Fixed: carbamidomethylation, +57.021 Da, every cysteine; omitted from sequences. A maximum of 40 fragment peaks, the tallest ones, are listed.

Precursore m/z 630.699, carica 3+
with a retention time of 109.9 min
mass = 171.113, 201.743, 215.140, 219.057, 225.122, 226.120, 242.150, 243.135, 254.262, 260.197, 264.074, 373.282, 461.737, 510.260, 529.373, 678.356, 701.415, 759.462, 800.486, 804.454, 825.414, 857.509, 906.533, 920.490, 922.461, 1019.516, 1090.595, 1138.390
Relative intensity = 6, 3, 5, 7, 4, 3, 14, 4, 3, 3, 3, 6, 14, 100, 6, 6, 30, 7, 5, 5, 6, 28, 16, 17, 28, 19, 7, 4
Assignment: LGPPQQGLELGVGDGVLLK - almost certain, 99%
PTMs: none
Elemental formula: C85H144N22O26
Backbone bonds with an ion: 9 of 18
Species: Mus musculus
Ions assigned: b2 171.113, y2 260.197, y3 373.282, y5 529.373, b7 678.356, y7 701.415, y8 800.486, y9 857.509, b9 920.490, b11 1090.595

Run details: Organism(s): Mus musculus. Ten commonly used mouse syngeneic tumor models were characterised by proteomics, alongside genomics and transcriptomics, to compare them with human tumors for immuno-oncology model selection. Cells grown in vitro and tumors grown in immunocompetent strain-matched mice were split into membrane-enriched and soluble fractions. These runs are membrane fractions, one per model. The sample: strain: EL4; tumor type: T cell lymphoma; extract: membrane-enriched fraction. Peptides were generated by digestion with trypsin. Instrument: Q Exactive (fragmentation by HCD).